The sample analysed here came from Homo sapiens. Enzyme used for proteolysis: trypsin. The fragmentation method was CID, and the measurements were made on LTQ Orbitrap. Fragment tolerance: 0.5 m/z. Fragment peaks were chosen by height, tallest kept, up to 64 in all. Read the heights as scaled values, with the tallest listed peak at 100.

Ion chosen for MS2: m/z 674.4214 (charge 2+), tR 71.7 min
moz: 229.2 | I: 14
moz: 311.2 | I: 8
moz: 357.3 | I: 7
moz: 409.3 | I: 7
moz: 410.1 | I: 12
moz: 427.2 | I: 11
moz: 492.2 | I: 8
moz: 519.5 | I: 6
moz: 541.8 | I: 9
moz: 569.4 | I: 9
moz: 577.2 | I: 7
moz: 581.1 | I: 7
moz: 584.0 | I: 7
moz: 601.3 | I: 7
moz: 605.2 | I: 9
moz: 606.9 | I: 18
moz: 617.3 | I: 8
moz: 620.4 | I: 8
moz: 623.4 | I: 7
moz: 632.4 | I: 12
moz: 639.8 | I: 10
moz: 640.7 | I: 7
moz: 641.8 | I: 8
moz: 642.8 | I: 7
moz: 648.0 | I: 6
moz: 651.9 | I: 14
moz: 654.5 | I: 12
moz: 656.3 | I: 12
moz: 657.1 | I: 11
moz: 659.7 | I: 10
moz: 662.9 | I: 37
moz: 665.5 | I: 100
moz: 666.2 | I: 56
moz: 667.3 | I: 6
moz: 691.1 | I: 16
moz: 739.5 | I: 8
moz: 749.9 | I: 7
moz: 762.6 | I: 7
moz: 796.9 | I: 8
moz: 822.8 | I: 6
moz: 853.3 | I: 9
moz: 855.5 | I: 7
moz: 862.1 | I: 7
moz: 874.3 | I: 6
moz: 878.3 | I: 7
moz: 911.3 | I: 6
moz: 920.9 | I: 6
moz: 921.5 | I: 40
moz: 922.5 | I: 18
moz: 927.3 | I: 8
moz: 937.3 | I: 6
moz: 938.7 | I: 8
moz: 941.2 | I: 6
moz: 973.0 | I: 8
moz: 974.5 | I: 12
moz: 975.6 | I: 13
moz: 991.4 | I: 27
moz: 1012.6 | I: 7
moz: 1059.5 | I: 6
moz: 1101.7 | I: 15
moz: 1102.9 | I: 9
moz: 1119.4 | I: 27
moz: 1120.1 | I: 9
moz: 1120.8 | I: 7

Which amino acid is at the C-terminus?
Leucine or isoleucine [L/I].

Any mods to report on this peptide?
No, none to report.

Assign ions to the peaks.
229.2 -> y2+; 357.3 -> y3+; 569.4 -> y5+; 921.5 -> y9+; 427.2 -> b4+; 878.3 -> b9+; 991.4 -> b10+; 1119.4 -> b11+; 623.4 -> y6-NH3+; 311.2 -> b3-NH3+; 409.3 -> b4-H2O+; 410.1 -> b4-NH3+; 620.4 -> b6-NH3+; 974.5 -> b10-NH3+; 1101.7 -> b11-H2O+; 665.5 -> parent-H2O++; 922.5 -> y9+ isotope; 1102.9 -> b11-H2O+ isotope

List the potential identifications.
1) QAQVPLAAVIKPL (98%)

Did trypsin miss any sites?
Zero missed sites.

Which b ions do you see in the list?
b4, b9, b10 and b11.